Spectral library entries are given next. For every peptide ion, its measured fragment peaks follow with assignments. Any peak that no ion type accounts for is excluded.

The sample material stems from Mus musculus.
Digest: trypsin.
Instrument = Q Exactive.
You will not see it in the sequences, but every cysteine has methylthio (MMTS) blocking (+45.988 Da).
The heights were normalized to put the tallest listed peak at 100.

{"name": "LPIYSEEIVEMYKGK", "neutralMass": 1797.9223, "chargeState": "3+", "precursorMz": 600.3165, "msms": [
  {"productMz": 129.103, "relInt": 54, "assignment": "y1-H2O"},
  {"productMz": 136.076, "relInt": 35, "assignment": "imm(Y)"},
  {"productMz": 183.150, "relInt": 66, "assignment": "a2"},
  {"productMz": 204.135, "relInt": 22, "assignment": "y2"},
  {"productMz": 211.145, "relInt": 54, "assignment": "b2"},
  {"productMz": 332.230, "relInt": 30, "assignment": "y3"},
  {"productMz": 346.124, "relInt": 9, "assignment": "internal-SEE"},
  {"productMz": 360.159, "relInt": 18, "assignment": "internal-VEM"},
  {"productMz": 369.185, "relInt": 18, "assignment": "y6-H2O++"},
  {"productMz": 374.209, "relInt": 11, "assignment": "internal-PIY"},
  {"productMz": 459.208, "relInt": 8, "assignment": "internal-SEEI"},
  {"productMz": 495.294, "relInt": 43, "assignment": "y4"},
  {"productMz": 509.189, "relInt": 22, "assignment": "internal-YSEE"},
  {"productMz": 590.286, "relInt": 21, "assignment": "internal-PIYSE"},
  {"productMz": 626.334, "relInt": 51, "assignment": "y5"},
  {"productMz": 703.367, "relInt": 18, "assignment": "b6"},
  {"productMz": 719.326, "relInt": 53, "assignment": "internal-PIYSEE"},
  {"productMz": 737.366, "relInt": 27, "assignment": "y6-H2O"},
  {"productMz": 738.355, "relInt": 31, "assignment": "y12++"},
  {"productMz": 755.374, "relInt": 100, "assignment": "y6"},
  {"productMz": 832.408, "relInt": 76, "assignment": "b7"},
  {"productMz": 854.447, "relInt": 50, "assignment": "y7"},
  {"productMz": 945.496, "relInt": 10, "assignment": "b8"},
  {"productMz": 1475.724, "relInt": 8, "assignment": "y12"}
]}
Confidence: secure, 99%